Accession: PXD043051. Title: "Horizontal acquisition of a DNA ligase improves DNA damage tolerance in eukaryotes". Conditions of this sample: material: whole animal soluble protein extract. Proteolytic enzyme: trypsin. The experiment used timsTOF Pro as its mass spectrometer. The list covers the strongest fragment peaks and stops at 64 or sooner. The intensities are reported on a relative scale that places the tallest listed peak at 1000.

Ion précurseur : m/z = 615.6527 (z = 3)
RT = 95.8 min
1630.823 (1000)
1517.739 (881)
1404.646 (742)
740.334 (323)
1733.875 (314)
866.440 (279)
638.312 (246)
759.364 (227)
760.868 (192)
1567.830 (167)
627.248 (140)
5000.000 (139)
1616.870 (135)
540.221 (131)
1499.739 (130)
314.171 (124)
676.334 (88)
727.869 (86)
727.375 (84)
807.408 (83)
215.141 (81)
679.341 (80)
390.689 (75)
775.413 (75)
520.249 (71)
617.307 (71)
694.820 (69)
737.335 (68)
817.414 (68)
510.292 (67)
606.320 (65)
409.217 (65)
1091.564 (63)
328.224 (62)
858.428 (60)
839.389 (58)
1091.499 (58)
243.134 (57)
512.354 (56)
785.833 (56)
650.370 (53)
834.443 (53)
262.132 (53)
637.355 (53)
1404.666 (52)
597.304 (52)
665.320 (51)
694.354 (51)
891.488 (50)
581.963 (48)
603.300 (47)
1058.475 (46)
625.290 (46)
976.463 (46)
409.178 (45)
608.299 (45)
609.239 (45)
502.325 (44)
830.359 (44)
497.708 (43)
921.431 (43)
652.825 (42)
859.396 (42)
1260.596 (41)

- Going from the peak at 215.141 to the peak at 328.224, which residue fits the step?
  The spacing comes out at 113.083. That corresponds to leucine or isoleucine (L/I), residue mass 113.084.

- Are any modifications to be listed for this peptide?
  Yes, report oxidation on M14.

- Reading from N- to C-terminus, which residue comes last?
  K (lysine).

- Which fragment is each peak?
  409.178: y3
540.221: y4
627.248: y5
740.334: y6
839.389: y7
976.463: y8
1091.499: y9
638.312: y11 2+
1404.646: y12
1517.739: y13
759.364: y13 2+
1630.823: y14
866.440: y15 2+
215.141: b2
328.224: b3
609.239: y5-H2O
676.334: y6-CH4SO
1499.739: y13-H2O
727.375: y13-CH4SO 2+
807.408: y14-NH3 2+
834.443: y15-CH4SO 2+
243.134: internal IE
314.171: internal IEA

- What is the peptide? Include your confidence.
  ITLIEALDHVLSMM(ox)DK
Certainty: 95%

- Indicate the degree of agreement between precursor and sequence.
  Calculated m/z 615.6547 implies an error of -3.3 ppm.

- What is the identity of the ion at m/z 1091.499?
  Peak m/z 1091.499 -> y9: the last 9 residues (DHVLSMMDK), charge 1+.

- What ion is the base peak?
  Identity of m/z 1630.823: y14 - the last 14 residues (LIEALDHVLSMMDK), charge 1+.